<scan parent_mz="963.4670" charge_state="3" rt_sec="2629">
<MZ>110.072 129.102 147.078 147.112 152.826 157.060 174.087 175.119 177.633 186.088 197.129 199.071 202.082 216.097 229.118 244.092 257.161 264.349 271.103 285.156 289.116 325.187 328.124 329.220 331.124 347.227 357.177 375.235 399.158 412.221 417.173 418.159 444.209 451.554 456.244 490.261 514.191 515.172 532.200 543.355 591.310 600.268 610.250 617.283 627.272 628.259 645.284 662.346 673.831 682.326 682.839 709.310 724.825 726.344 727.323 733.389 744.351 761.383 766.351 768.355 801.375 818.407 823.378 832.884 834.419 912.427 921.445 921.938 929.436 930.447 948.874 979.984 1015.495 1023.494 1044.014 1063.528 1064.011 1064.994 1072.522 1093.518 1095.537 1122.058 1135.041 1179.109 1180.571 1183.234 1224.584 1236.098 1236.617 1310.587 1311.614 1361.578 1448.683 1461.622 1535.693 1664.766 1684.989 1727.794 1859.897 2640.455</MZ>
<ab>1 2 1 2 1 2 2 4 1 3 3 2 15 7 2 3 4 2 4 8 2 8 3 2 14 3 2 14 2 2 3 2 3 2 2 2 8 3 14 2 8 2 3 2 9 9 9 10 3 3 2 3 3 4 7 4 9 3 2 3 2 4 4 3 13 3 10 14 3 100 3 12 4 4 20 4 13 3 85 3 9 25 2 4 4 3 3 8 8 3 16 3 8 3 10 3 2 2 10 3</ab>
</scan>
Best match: NSSQDLVGGAVPVQSHSENFTAATDLSR isolated at M+1
Estimated probability: 90%
Runners-up: none close
PTMs: none
Formula: C120H191N37O46
Calculated monoisotopic mass: 2886.3744 Da
Intensity explained: 81%
Protein: Tumor necrosis factor receptor superfamily member 19 (TNFRSF19, Q9NS68)
Position in protein: 350-377
Organism: Homo sapiens
Observed mass: 2887.379 Da (M+1 peak)
Residues whose order the peaks leave open: N1-S2, P12-Q14, N19-T21, L26-S27
Annotation: imm(H) at 110.072; a2 at 174.087; y1 at 175.119; internal GGA at 186.088; internal VP at 197.129; b2 at 202.082; internal SQ at 216.097; internal DL at 229.118; internal QD at 244.092; b3-18 at 271.103; internal VGGA at 285.156; b3 at 289.116; internal PVQ at 325.187; internal SQD at 331.124; internal QDL at 357.177; y3 at 375.235; b4-18 at 399.158; internal PVQS at 412.221; b4 at 417.173; internal SSQD at 418.159; internal SQDL at 444.209; internal QDLV at 456.244; y4 at 490.261; b5-18 at 514.191; b5-17 at 515.172; b5 at 532.200; y5 at 591.310; b6-18 at 627.272; b6-17 at 628.259; b6 at 645.284; y6 at 662.346; b7-18 at 726.344; b7-17 at 727.323; y7 at 733.389; b7 at 744.351; y14^2 at 768.355; b8 at 801.375; y15-18^2 at 823.378; y17-18^2 at 921.445; y17-17^2 at 921.938; b10 at 929.436; y17^2 at 930.447; y18^2 at 979.984; y19^2 at 1015.495; y20^2 at 1044.014; y21-18^2 at 1063.528; y21-17^2 at 1064.011; y21^2 at 1072.522; y10 at 1095.537; y22^2 at 1122.058; y11 at 1224.584; y24^2 at 1236.098; y12 at 1311.614; y13 at 1448.683; y14 at 1535.693; y17 at 1859.897

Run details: Species of origin: Homo sapiens. The method of fragmentation was HCD.